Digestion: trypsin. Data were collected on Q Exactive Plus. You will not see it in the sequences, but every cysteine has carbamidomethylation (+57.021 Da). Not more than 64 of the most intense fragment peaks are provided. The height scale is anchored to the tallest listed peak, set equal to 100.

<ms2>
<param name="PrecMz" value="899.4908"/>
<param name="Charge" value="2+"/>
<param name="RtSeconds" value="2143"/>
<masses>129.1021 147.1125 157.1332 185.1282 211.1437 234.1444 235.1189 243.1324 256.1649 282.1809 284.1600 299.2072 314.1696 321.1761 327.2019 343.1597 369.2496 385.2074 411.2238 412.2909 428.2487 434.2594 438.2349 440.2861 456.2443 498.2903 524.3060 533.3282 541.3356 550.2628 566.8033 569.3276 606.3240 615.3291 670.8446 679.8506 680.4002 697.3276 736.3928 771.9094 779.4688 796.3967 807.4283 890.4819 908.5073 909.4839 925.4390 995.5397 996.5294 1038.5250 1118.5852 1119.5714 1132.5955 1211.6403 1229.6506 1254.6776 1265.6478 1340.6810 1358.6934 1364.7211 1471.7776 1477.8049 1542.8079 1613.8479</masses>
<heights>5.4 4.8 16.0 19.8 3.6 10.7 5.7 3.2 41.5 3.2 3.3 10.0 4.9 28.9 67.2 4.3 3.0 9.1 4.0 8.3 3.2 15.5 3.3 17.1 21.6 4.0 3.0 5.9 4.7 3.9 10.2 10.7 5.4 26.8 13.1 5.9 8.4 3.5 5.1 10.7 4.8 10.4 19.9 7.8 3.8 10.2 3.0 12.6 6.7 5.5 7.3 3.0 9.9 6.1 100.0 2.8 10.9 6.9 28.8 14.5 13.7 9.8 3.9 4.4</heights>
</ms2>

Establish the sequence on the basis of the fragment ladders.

Taking the precursor at m/z 899.4908 with its charge of 2+, we get a neutral mass of 1796.967 Da.

From the C-terminus, the y series, with water plus one proton (19.018) as its origin:
y1 147.1125: +128.0947 = K
y2 234.1444: +87.0319 = S
y3 321.1761: +87.0317 = S
y4 434.2594: +113.0833 = L/I
y5 533.3282: +99.0688 = V
y6 680.4002: +147.0720 = F
y7 779.4688: +99.0686 = V
y8 908.5073: +129.0385 = E
y9 995.5397: +87.0324 = S
y10 1132.5955: +137.0558 = H
y11 1229.6506: +97.0551 = P
y12 1358.6934: +129.0428 = E
y13 1471.7776: +113.0842 = L/I
y14 1542.8079: +71.0303 = A
y15 1613.8479: +71.0400 = A
Whole peptide (MH+) minus the last y ion: 184.13 = a mass that would fit A + L/I

b ladder, starting at 1.007 for a proton, read from the N-terminus:
b2 185.1282: +184.1209 = a mass that would fit A + L/I
b3 256.1649: +71.0367 = A
b4 327.2019: +71.0370 = A
b5 440.2861: +113.0842 = L/I
b6 569.3276: +129.0415 = E
b ion 1118.5852: +549.2576 = a gap (residues unknown)
b ion 1265.6478: +147.0626 = F
b ion 1364.7211: +99.0733 = V
b ion 1477.8049: +113.0838 = L/I
From the final b ion to the full peptide (MH+, water subtracted): 302.16 = a gap (residues unknown)

Together the steps give [gap 184.1209]AALEPHSEVFVLSSK, with each open stretch written as its mass. L stands for leucine or isoleucine, which have the same mass.

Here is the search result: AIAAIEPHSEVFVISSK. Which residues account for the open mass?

184.1209: AI, 184.121 by calculation
The whole peptide comes to 1796.967 Da, against 1796.967 measured.

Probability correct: 0.99
Identified fragments:
1229.65 y(11)
327.20 b(4)
256.16 b(3)
321.18 y(3)
1358.69 y(12)
615.33 y(11)++
807.43 y(15)++
185.13 b(2)
440.29 b(5)
157.13 a(2)
434.26 y(4)
1364.72 b(13)
1471.78 y(13)
670.84 y(12)-H2O++
995.54 y(9)
1265.65 b(12)
234.14 y(2)
569.33 b(6)
771.91 y(14)++
566.80 y(10)++
299.21 a(4)
1132.60 y(10)
1477.80 b(14)
385.21 int(AAIE)
680.40 y(6)
412.29 a(5)
1118.59 b(11)
1340.68 y(12)-H2O
1211.64 y(11)-H2O
679.85 y(12)++
533.33 y(5)
235.12 int(PH)
129.10 y(1)-H2O
606.32 y(11)-H2O++
736.39 y(13)++
314.17 int(AIE)
779.47 y(7)
147.11 y(1)
541.34 a(6)
1613.85 y(15)
411.22 int(AIEP)
550.26 int(PHSEV)
1542.81 y(14)
908.51 y(8)
697.33 int(PHSEVF)
243.13 int(IE)
369.25 int(IAAI)